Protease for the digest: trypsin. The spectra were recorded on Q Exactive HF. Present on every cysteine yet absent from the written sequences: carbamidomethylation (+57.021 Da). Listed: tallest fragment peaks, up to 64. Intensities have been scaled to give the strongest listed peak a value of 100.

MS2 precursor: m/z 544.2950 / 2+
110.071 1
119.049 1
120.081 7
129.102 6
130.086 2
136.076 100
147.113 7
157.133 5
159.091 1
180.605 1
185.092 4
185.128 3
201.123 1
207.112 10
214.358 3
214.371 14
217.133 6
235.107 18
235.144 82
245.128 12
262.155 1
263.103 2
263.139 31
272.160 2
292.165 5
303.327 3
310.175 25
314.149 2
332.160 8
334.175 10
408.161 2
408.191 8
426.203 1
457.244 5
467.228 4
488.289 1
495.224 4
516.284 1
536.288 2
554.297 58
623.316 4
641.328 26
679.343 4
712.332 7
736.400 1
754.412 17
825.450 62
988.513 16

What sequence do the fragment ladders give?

With a charge of 2+, the precursor at m/z 544.2950 amounts to 1086.575 Da as a neutral molecule.

For the y series, read from the C-terminus and start from water plus a proton (19.018):
y1 147.113: +128.095 = K
y2 310.175: +163.062 = Y
y3 457.244: +147.069 = F
y4 554.297: +97.053 = P
y5 641.328: +87.031 = S
y6 754.412: +113.084 = L/I
y7 825.450: +71.038 = A
y8 988.513: +163.063 = Y
End of the y ladder to MH+: 99.07 = V

b ladder, starting at 1.007 for a proton, read from the N-terminus:
b2 263.139: +262.132 = a gap that could be V + Y
b3 334.175: +71.036 = A

matched_peptide = VYALSPFYK; calculated_mass = 1086.575 Da. These steps cannot tell L from I.

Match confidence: almost certain, 99%
Interpreted peaks:
immonium F 120.081
y1-H2O 129.102
y1-NH3 130.086
immonium Y 136.076
y1 147.113
int AL-CO 157.133
int SP 185.092
int AL 185.128
int LS 201.123
int YA-CO 207.112
int YA 235.107
a2 235.144
b2-H2O 245.128
b2 263.139
int ALS 272.160
y2-H2O 292.165
y2 310.175
int SPF-H2O 314.149
int SPF 332.160
b3 334.175
int PFY 408.191
y3 457.244
int SPFY 495.224
b5-H2O 516.284
y4-H2O 536.288
y4 554.297
y5-H2O 623.316
y5 641.328
y6-H2O 736.400
y6 754.412
y7 825.450
y8 988.513